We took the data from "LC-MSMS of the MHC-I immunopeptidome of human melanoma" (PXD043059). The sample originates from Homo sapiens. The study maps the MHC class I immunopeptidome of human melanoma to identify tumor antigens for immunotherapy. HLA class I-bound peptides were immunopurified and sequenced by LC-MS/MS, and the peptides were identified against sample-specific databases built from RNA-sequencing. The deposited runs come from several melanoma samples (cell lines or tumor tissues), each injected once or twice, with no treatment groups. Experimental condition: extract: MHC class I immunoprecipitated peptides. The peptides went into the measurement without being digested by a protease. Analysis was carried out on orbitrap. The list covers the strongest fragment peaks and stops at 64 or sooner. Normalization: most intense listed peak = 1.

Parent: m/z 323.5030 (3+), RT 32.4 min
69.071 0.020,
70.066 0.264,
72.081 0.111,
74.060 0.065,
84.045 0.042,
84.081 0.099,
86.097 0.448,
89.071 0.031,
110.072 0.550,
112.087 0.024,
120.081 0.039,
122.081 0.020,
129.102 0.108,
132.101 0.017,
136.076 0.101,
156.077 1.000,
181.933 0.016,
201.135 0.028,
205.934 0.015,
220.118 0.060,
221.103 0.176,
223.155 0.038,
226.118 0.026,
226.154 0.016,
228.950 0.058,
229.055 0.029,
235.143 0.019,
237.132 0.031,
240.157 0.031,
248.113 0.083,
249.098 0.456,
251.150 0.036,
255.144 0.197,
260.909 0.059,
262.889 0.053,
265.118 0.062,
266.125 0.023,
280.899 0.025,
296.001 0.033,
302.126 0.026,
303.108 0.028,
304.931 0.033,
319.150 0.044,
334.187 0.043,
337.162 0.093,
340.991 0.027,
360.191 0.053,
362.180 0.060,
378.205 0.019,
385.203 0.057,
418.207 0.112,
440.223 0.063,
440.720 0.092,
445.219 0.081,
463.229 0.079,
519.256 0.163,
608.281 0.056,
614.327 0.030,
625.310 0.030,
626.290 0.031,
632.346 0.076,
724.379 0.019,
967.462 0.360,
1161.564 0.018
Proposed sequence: AQHITYVH
Probability: 99%
Modified residues: none
Theoretical neutral mass: 967.4876 Da
Error: -0.4 ppm
Intensity explained: 57%
Protein: DNA replication licensing factor MCM7 (MCM7, P33993)
Protein positions: 534-541
Organism: Homo sapiens
Measured neutral mass: 967.487 Da
Order not fixed by the main ion series: A1-Q2
Interpreted peaks:
69.071 0.020 [none],
70.066 0.264 [none],
72.081 0.111 [imm. V],
74.060 0.065 [imm. T],
84.045 0.042 [imm. Q-NH3],
84.081 0.099 [none],
86.097 0.448 [imm. L/I],
89.071 0.031 [none],
110.072 0.550 [imm. H],
112.087 0.024 [none],
120.081 0.039 [none],
122.081 0.020 [none],
129.102 0.108 [none],
132.101 0.017 [none],
136.076 0.101 [imm. Y],
156.077 1.000 [y1],
181.933 0.016 [none],
201.135 0.028 [none],
205.934 0.015 [none],
220.118 0.060 [none],
221.103 0.176 [none],
223.155 0.038 [int(HI-CO)],
226.118 0.026 [none],
226.154 0.016 [none],
228.950 0.058 [none],
229.055 0.029 [none],
235.143 0.019 [none],
237.132 0.031 [y2-H2O],
240.157 0.031 [none],
248.113 0.083 [none],
249.098 0.456 [none],
251.150 0.036 [int(HI)],
255.144 0.197 [y2],
260.909 0.059 [none],
262.889 0.053 [none],
265.118 0.062 [int(TY)],
266.125 0.023 [int(QH)],
280.899 0.025 [none],
296.001 0.033 [none],
302.126 0.026 [none],
303.108 0.028 [none],
304.931 0.033 [none],
319.150 0.044 [b3-H2O],
334.187 0.043 [none],
337.162 0.093 [b3],
340.991 0.027 [none],
360.191 0.053 [int(ITY-H2O)],
362.180 0.060 [none],
378.205 0.019 [int(ITY)],
385.203 0.057 [y6(2+)],
418.207 0.112 [y3],
440.223 0.063 [y7-H2O(2+)],
440.720 0.092 [y7-NH3(2+)],
445.219 0.081 [none],
463.229 0.079 [none],
519.256 0.163 [y4],
608.281 0.056 [none],
614.327 0.030 [y5-H2O],
625.310 0.030 [none],
626.290 0.031 [none],
632.346 0.076 [y5],
724.379 0.019 [none],
967.462 0.360 [none],
1161.564 0.018 [none]